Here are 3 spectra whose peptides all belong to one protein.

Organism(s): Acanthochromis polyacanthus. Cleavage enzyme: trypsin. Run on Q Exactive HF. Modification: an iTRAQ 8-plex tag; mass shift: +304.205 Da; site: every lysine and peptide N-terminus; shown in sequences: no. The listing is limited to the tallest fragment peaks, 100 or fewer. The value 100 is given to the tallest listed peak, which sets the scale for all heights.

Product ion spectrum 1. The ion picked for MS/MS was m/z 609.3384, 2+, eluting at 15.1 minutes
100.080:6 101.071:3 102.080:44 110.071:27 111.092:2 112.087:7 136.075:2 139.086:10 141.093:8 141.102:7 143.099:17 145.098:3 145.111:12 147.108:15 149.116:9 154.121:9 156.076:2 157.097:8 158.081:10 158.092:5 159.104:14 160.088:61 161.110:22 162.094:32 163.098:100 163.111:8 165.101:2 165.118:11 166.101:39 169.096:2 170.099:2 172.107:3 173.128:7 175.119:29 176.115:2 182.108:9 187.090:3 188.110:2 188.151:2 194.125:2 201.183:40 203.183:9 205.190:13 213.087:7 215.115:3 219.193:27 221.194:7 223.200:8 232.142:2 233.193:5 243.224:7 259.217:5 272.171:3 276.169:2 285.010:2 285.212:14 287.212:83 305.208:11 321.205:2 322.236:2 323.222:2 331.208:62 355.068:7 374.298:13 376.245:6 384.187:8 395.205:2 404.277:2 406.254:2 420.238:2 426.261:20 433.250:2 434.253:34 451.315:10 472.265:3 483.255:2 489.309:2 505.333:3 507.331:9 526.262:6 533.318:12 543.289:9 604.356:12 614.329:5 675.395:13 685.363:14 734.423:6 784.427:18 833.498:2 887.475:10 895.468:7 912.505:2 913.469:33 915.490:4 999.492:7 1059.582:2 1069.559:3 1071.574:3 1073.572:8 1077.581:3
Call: EVAAPDVGR - 0.90
Fragment ions:
  112.087 imm R-NH3
  158.092 y1-NH3
  175.119 y1
  215.115 y2-NH3
  232.142 y2
  331.208 y3
  406.254 a1
  434.253 b1
  505.333 a2
  526.262 y5-NH3
  533.318 b2
  543.289 y5
  604.356 b3
  614.329 y6
  675.395 b4
  685.363 y7
  784.427 y8
  887.475 b6

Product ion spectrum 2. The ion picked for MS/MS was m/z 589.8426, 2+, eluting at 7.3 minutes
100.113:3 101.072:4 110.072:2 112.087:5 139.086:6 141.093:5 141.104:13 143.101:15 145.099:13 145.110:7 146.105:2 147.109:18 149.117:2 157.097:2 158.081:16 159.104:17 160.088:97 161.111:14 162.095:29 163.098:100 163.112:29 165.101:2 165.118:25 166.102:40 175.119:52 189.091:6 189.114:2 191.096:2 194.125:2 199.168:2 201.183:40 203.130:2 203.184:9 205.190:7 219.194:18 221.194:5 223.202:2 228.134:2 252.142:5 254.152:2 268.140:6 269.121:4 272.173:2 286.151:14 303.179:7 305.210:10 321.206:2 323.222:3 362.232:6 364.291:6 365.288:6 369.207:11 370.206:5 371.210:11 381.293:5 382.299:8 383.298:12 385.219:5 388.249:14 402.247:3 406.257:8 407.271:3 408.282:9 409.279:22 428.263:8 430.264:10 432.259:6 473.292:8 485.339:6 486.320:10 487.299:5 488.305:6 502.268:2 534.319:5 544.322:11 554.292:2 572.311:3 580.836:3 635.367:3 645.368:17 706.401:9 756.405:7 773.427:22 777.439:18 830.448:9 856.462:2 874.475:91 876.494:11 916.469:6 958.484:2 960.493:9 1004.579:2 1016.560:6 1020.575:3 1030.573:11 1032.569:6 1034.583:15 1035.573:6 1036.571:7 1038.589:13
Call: TQTAAVQR - 0.99
Fragment ions:
  101.072 imm Q
  112.087 imm R-NH3
  175.119 y1
  286.151 y2-NH3
  303.179 y2
  305.210 intact tag
  385.219 y3-NH3
  402.247 y3
  406.257 b1
  473.292 y4
  534.319 b2
  544.322 y5
  580.836 p-H2O^2+
  635.367 b3
  645.368 y6
  706.401 b4
  756.405 y7-NH3
  773.427 y7
  777.439 b5
  876.494 b6
  1004.579 b7

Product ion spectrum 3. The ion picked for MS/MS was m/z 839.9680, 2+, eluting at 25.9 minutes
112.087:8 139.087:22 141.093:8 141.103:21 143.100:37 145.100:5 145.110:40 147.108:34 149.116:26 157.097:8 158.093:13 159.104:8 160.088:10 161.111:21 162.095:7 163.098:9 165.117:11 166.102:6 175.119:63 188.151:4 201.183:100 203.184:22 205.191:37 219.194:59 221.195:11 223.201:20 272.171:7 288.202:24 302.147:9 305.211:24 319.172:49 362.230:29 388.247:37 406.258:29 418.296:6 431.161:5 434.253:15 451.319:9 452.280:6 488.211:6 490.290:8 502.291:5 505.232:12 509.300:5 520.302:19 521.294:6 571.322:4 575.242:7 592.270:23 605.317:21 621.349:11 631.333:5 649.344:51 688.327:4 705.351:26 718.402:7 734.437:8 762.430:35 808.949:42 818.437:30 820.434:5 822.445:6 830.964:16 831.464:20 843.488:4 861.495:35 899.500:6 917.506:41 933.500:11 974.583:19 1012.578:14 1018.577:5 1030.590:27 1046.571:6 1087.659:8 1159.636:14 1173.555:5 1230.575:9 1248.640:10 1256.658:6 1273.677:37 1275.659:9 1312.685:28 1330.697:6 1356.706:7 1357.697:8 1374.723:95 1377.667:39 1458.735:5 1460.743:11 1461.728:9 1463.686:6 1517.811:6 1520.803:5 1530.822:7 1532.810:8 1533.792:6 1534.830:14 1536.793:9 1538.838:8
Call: TNEIVILSGEGSR - 0.99
Fragment ions:
  112.087 imm R-NH3
  158.093 y1-NH3
  175.119 y1
  302.147 y3-NH3
  305.211 intact tag
  319.172 y3
  406.258 b1
  488.211 y5-NH3
  502.291 b2-H2O
  505.232 y5
  520.302 b2
  575.242 y6-NH3
  592.270 y6
  621.349 a3
  631.333 b3-H2O
  649.344 b3
  688.327 y7-NH3
  705.351 y7
  734.437 a4
  762.430 b4
  818.437 y8
  830.964 p-H2O^2+
  831.464 p-NH3^2+
  843.488 b5-H2O
  861.495 b5
  899.500 y9-H2O
  917.506 y9
  974.583 b6
  1012.578 y10-H2O
  1030.590 y10
  1087.659 b7
  1159.636 y11
  1256.658 y12-NH3
  1273.677 y12

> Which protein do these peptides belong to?
Flotillin (FLOT2, A0A3Q1F5M2).

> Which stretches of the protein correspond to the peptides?
EVAAPDVGR (136-144), TQTAAVQR (170-177), TNEIVILSGEGSR (378-390).

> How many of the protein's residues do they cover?
They account for 30 of the protein's 432 residues (7%).